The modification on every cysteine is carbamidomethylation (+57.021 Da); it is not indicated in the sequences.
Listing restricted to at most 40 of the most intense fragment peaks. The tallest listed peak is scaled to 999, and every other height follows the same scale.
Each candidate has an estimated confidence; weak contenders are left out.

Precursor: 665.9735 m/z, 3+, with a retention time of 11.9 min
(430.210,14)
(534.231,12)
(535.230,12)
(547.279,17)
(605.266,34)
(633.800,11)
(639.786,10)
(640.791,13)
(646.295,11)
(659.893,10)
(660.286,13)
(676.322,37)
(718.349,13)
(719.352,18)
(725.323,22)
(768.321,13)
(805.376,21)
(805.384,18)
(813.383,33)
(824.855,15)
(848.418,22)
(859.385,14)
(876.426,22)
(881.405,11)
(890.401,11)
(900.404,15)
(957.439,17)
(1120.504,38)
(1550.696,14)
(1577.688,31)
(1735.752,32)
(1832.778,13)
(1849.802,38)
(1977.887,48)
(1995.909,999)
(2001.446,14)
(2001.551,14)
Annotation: y_6+ (547.279) | y_7+ +E (676.322) | y_8+ +H (813.383) | y_9+ +S (900.404) | y_10+ +G (957.439) | y_11+ +Y (1120.504) | y_13++ +SA (639.786) | b_4+ (534.231) | b_5+ +A (605.266) | b_6+ +L (718.349) | b_7+ +S (805.384) | b_8+ +A (876.426) | b_13++ (725.323) | b_15+ +GA (1577.688) | b_16++ +A (824.855) | b_17+ +S (1735.752) | b_18+ +N (1849.802) | b_8-NH3+ (859.385) | b_18-NH3+ (1832.778) | a_8+ (848.418) | p+ (1995.909)
Peptide call: RFDDALSAYGSHEGAASNK
Estimated confidence: 0.99
Other candidates: none
Chemical formula: C84H126N26O31; Calculated monoisotopic mass: 1994.9082 Da; Error: -4.8 ppm; Intensity explained: 85%; Cleavages seen: 14 of 18; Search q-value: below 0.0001; Protein: von Willebrand factor type A (Amuc_1777, B2UMN9); Position in protein: 498-516; Species: Akkermansia muciniphila; Measured neutral mass: 1994.899 Da

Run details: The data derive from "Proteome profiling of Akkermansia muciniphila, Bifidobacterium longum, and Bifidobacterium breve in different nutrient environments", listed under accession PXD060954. The sample is from Akkermansia muciniphila ATCC BAA-835. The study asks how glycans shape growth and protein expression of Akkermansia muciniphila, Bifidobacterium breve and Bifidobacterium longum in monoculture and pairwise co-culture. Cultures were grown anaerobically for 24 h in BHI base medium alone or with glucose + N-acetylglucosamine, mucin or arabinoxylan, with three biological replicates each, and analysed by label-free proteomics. Recorded for this sample: strain: ATCC BAA-835; treatment: monoculture; medium: BHI base medium; material: cell pellet; time: 24 h. enzyme=trypsin. Which instrument? timsTOF Pro.